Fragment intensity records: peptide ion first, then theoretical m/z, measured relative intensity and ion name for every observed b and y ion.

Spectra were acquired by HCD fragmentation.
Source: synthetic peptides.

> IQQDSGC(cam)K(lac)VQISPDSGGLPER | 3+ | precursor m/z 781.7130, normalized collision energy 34
> 927.45 <100> = y9
> 1014.49 <90> = y10
> 715.37 <49> = y7
> 1127.57 <35> = y11
> 242.15 <26> = b2
> 830.40 <24> = y8
> 1255.63 <23> = y12
> 401.21 <22> = y3
> 175.12 <18> = y1
> 464.23 <15> = y9++
> 628.34 <13> = y6
> 1354.70 <7> = y13
> 572.27 <6> = b5
> 571.32 <6> = y5
> 370.21 <6> = b3
> 507.75 <6> = y10++
> 629.29 <5> = b6
> 485.24 <4> = b4
> 514.30 <2> = y4

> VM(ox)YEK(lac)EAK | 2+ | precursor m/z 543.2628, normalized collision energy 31
> 839.41 <100> = y6
> 247.11 <42> = b2
> 218.15 <23> = y2
> 547.31 <22> = y4
> 676.35 <20> = y5
> 986.45 <18> = y7
> 147.11 <15> = y1
> 493.73 <10> = y7++
> 347.19 <9> = y3
> 420.21 <3> = y6++
> 539.22 <2> = b4
> 410.17 <1> = b3
> 370.17 <1> = b5++
> 739.33 <1> = b5
> 338.68 <1> = y5++

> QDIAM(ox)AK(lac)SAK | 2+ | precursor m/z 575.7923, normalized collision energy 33
> 576.34 <100> = y5
> 147.11 <26> = y1
> 218.15 <17> = y2
> 1004.47 <11> = b9
> 244.09 <8> = b2
> 357.18 <2> = b3
> 428.21 <1> = b4